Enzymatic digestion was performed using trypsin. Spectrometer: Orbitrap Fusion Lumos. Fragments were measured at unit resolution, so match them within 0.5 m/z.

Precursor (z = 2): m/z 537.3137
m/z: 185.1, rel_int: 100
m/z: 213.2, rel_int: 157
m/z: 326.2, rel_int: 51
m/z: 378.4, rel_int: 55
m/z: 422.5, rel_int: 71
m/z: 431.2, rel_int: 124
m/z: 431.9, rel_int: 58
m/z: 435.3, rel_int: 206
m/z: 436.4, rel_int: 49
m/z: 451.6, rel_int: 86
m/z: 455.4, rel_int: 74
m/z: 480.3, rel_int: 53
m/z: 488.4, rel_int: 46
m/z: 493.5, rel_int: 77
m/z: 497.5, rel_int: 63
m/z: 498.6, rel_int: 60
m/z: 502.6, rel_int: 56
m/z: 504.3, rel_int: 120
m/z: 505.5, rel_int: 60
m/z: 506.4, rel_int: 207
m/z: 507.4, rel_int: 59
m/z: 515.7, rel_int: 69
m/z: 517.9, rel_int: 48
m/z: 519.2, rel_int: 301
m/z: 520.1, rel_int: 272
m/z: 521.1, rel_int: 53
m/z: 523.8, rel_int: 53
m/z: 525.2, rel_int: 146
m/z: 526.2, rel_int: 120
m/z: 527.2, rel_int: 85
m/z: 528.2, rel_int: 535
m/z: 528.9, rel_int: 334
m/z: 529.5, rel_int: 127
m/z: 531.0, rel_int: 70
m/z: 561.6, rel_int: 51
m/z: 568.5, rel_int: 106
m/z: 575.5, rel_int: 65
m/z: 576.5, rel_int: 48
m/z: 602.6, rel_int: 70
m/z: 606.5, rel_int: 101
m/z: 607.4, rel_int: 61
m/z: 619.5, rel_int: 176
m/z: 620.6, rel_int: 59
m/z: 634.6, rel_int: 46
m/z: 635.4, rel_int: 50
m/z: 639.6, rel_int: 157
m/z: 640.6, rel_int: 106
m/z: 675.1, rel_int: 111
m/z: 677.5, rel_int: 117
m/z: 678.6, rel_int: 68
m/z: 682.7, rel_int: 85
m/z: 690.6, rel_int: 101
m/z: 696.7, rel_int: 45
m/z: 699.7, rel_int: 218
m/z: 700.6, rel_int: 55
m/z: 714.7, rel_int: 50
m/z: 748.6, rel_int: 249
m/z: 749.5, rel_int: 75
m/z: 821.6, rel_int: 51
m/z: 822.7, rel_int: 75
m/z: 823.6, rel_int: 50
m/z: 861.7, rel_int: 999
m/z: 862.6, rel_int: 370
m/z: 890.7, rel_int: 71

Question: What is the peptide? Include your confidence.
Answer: LVLELAGGSSK
Reliability: high, 99%

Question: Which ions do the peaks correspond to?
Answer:
ion	m/z
y4	378.4
y5	435.3
y6	506.4
y7	619.5
y8	748.6
y9	861.7
b2	213.2
b4	455.4
b5	568.5
b6	639.6
y6-H2O	488.4
b9-H2O	822.7
precursor-H2O++	528.2
y5 M+1	436.4
y6 M+1	507.4
y7 M+1	620.6
y8 M+1	749.5
b9-H2O M+1	823.6
y9 M+1	862.6